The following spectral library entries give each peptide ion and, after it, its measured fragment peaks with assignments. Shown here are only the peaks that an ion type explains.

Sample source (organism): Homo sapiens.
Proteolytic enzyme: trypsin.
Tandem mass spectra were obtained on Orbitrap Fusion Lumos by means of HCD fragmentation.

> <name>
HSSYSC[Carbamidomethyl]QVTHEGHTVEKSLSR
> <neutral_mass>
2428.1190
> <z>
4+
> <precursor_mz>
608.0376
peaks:
- Mz: 225.098; i: 8.0; ann: b2
- Mz: 295.684; i: 4.1; ann: y5^2
- Mz: 352.625; i: 5.0; ann: b6-H2O^2
- Mz: 460.265; i: 4.4; ann: y8^2
- Mz: 460.572; i: 3.1; ann: y12^3
- Mz: 462.267; i: 8.9; ann: y4
- Mz: 537.893; i: 7.6; ann: b14^3
- Mz: 557.302; i: 3.3; ann: y10^2
- Mz: 562.228; i: 4.5; ann: b5
- Mz: 590.362; i: 6.6; ann: y5
- Mz: 603.535; i: 54.3; ann: precursor-H2O^4
- Mz: 603.785; i: 100.0; ann: precursor-NH3^4
- Mz: 604.035; i: 70.2; ann: precursor-NH3^4 13C
- Mz: 613.924; i: 3.9; ann: b16^3
- Mz: 614.262; i: 6.1; ann: b16^3 13C
- Mz: 621.823; i: 6.1; ann: y11^2
- Mz: 652.322; i: 3.9; ann: y17^3
- Mz: 690.355; i: 13.5; ann: y12^2
- Mz: 719.405; i: 14.4; ann: y6
- Mz: 722.255; i: 5.1; ann: b6
- Mz: 735.682; i: 14.0; ann: y19^3
- Mz: 740.878; i: 26.7; ann: y13^2
- Mz: 764.694; i: 20.2; ann: y20^3
- Mz: 790.412; i: 9.0; ann: y14^2
- Mz: 850.314; i: 5.0; ann: b7
P(correct): 99%

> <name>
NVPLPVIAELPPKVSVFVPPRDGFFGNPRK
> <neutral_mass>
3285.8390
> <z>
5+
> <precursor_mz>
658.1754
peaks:
- Mz: 186.124; i: 82.8; ann: a2
- Mz: 214.119; i: 22.5; ann: b2
- Mz: 310.213; i: 4.9; ann: int VPL
- Mz: 323.208; i: 2.2; ann: int PPK
- Mz: 407.266; i: 3.0; ann: int VPLP
- Mz: 510.293; i: 5.9; ann: int PVIAE
- Mz: 520.350; i: 2.6; ann: int PLPVI
- Mz: 615.554; i: 7.3; ann: y28^5
- Mz: 615.754; i: 14.7; ann: y28^5 13C
- Mz: 615.955; i: 13.0; ann: y28^5 13C2
- Mz: 616.155; i: 6.5; ann: y28^5 13C3
- Mz: 623.377; i: 11.9; ann: int PVIAEL
- Mz: 694.366; i: 16.0; ann: y12^2
- Mz: 743.900; i: 5.1; ann: y13^2
- Mz: 747.749; i: 21.9; ann: y20^3
- Mz: 785.442; i: 5.1; ann: y21^3
- Mz: 785.777; i: 8.8; ann: y21^3 13C
- Mz: 817.434; i: 10.6; ann: y14^2
- Mz: 828.458; i: 4.4; ann: y22^3
- Mz: 852.136; i: 14.5; ann: y23^3
- Mz: 866.968; i: 2.4; ann: y15^2
- Mz: 889.831; i: 19.3; ann: y24^3
- Mz: 910.484; i: 7.2; ann: y16^2
- Mz: 922.853; i: 6.7; ann: y25^3
- Mz: 955.204; i: 100.0; ann: y26^3
- Mz: 960.017; i: 3.9; ann: y17^2
- Mz: 992.898; i: 2.4; ann: y27^3
- Mz: 993.233; i: 5.0; ann: y27^3 13C
- Mz: 1072.590; i: 2.1; ann: y19^2
- Mz: 1073.093; i: 3.6; ann: y19^2 13C
- Mz: 1121.117; i: 15.5; ann: y20^2
- Mz: 1177.658; i: 2.7; ann: y21^2
P(correct): 99%

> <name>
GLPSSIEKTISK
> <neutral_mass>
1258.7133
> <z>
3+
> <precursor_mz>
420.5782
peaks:
- Mz: 129.102; i: 22.4; ann: y1-H2O
- Mz: 130.086; i: 5.3; ann: y1-NH3
- Mz: 143.118; i: 100.0; ann: a2
- Mz: 147.113; i: 5.6; ann: y1
- Mz: 157.097; i: 13.8; ann: int PS-CO
- Mz: 171.113; i: 11.2; ann: b2
- Mz: 185.092; i: 10.1; ann: int PS
- Mz: 234.145; i: 14.5; ann: y2
- Mz: 363.877; i: 48.4; ann: y10^3
- Mz: 448.278; i: 10.7; ann: y4
- Mz: 496.786; i: 8.3; ann: y9^2
- Mz: 514.251; i: 11.6; ann: int PSSIE
- Mz: 536.305; i: 13.9; ann: y10-H2O^2
- Mz: 545.312; i: 82.5; ann: y10^2
- Mz: 705.415; i: 16.3; ann: y6
- Mz: 905.531; i: 20.3; ann: y8
- Mz: 992.564; i: 20.7; ann: y9
P(correct): 99%

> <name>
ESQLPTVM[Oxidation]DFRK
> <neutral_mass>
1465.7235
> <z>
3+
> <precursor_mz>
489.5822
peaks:
- Mz: 129.102; i: 2.0; ann: y1-H2O
- Mz: 147.113; i: 3.6; ann: y1
- Mz: 171.113; i: 3.6; ann: int PT-CO
- Mz: 189.087; i: 4.3; ann: a2
- Mz: 198.087; i: 3.6; ann: int SQ-H2O
- Mz: 199.071; i: 8.2; ann: b2-H2O
- Mz: 199.108; i: 3.7; ann: int PT
- Mz: 216.098; i: 6.8; ann: int SQ
- Mz: 327.130; i: 33.8; ann: b3-H2O
- Mz: 345.141; i: 2.6; ann: b3
- Mz: 356.677; i: 2.1; ann: y5^2
- Mz: 406.210; i: 3.7; ann: y6^2
- Mz: 440.213; i: 1.9; ann: b4-H2O
- Mz: 447.729; i: 1.8; ann: y7-H2O^2
- Mz: 450.283; i: 9.4; ann: y3
- Mz: 456.735; i: 5.3; ann: y7^2
- Mz: 473.262; i: 13.0; ann: y8-CH4SO^2
- Mz: 496.255; i: 5.0; ann: y8-H2O^2
- Mz: 505.261; i: 100.0; ann: y8^2
- Mz: 529.804; i: 2.6; ann: y9-CH4SO^2
- Mz: 560.239; i: 5.0; ann: int PTVM[Oxidation]D
- Mz: 561.803; i: 17.7; ann: y9^2
- Mz: 565.311; i: 3.2; ann: y4
- Mz: 617.321; i: 5.2; ann: y10-NH3^2
- Mz: 648.347; i: 3.2; ann: y5-CH4SO
- Mz: 712.345; i: 7.7; ann: y5
- Mz: 747.414; i: 2.9; ann: y6-CH4SO
- Mz: 811.413; i: 6.9; ann: y6
- Mz: 848.464; i: 2.3; ann: y7-CH4SO
- Mz: 912.462; i: 8.6; ann: y7
- Mz: 945.516; i: 2.4; ann: y8-CH4SO
- Mz: 1009.514; i: 9.4; ann: y8
P(correct): 99%